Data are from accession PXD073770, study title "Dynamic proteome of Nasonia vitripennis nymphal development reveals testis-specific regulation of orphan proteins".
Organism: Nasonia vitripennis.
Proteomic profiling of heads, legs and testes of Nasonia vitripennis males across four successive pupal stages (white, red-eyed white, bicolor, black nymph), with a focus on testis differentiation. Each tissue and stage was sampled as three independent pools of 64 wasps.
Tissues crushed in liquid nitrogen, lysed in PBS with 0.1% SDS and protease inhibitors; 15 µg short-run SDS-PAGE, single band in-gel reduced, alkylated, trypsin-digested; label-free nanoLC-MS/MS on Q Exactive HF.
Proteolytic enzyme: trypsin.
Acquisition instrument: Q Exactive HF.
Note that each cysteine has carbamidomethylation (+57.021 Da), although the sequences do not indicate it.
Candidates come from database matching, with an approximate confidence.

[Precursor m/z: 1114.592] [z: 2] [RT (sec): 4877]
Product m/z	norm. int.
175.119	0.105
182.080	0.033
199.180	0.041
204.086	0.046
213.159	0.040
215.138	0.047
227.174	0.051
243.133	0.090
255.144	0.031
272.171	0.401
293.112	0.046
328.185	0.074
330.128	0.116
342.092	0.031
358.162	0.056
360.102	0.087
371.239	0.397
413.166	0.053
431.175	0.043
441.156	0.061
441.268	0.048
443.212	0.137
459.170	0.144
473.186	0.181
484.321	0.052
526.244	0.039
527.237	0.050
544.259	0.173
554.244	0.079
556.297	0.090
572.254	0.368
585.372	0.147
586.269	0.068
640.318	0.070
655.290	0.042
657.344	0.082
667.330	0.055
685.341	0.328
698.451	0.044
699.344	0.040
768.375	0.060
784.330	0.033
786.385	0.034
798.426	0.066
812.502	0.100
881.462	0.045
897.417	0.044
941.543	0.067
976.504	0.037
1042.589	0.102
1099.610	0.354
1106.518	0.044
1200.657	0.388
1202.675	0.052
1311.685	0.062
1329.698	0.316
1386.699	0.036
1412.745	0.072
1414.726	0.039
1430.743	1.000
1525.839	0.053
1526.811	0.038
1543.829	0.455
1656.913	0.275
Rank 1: IEDDVLITETGTENLTIVPR - very likely
Modified residues: none; Neutral mass: 2227.169 Da; Order not shown by the fragments: I1-E2
Peak annotations: 175.119 = y1; 199.180 = int(LI-CO); 213.159 = int(VL); 215.138 = a2; 227.174 = int(LI); 243.133 = b2; 255.144 = y2-NH3; 272.171 = y2; 328.185 = int(DVL); 330.128 = int(DDV); 342.092 = int(EDD-H2O); 358.162 = b3; 360.102 = int(EDD); 371.239 = y3; 441.268 = int(DVLI); 443.212 = int(DDVL); 459.170 = int(EDDV); 473.186 = b4; 484.321 = y4; 544.259 = a5; 554.244 = b5-H2O; 572.254 = b5; 585.372 = y5; 657.344 = a6; 667.330 = b6-H2O; 685.341 = b6; 698.451 = y6; 798.426 = b7; 812.502 = y7; 881.462 = b8-H2O; 941.543 = y8; 1042.589 = y9; 1099.610 = y10; 1200.657 = y11; 1311.685 = y12-H2O; 1329.698 = y12; 1412.745 = y13-H2O; 1430.743 = y13; 1526.811 = y14-NH3; 1543.829 = y14; 1656.913 = y15